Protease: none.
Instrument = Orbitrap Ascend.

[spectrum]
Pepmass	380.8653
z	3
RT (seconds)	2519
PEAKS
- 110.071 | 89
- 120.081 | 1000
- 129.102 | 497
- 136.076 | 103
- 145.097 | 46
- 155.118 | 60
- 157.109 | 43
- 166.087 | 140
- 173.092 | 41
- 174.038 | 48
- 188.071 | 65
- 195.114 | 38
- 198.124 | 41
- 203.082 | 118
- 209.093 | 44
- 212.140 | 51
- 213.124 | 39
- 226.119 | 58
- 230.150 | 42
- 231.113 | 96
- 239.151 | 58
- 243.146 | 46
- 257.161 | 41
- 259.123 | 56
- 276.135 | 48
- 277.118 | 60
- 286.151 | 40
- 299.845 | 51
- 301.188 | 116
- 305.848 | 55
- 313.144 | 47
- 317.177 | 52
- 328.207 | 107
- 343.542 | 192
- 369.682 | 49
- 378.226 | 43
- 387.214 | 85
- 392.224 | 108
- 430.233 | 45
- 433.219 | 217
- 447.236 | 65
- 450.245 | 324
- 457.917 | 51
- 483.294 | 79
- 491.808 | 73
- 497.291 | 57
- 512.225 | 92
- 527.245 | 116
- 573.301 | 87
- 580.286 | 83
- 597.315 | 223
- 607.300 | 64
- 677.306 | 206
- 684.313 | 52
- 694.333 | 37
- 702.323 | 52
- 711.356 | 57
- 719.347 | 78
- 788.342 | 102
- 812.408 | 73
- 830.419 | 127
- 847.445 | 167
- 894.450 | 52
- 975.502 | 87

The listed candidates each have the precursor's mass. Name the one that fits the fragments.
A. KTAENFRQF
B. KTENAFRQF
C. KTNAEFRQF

Candidate A, KTAENFRQF.

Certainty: 99%
Fragment annotation: [(120.081, "Imm-F"), (145.097, "TA-28 internal"), (166.087, "y1"), (173.092, "TA internal"), (212.140, "b2-18"), (213.124, "b2-17"), (230.150, "b2"), (276.135, "y2-18"), (277.118, "y2-17"), (301.188, "b3"), (430.233, "b4"), (433.219, "y3-17"), (450.245, "y3"), (527.245, "b5-17"), (580.286, "y4-17"), (597.315, "y4"), (694.333, "y5-17"), (711.356, "y5"), (830.419, "b7-17"), (847.445, "b7"), (975.502, "b8")]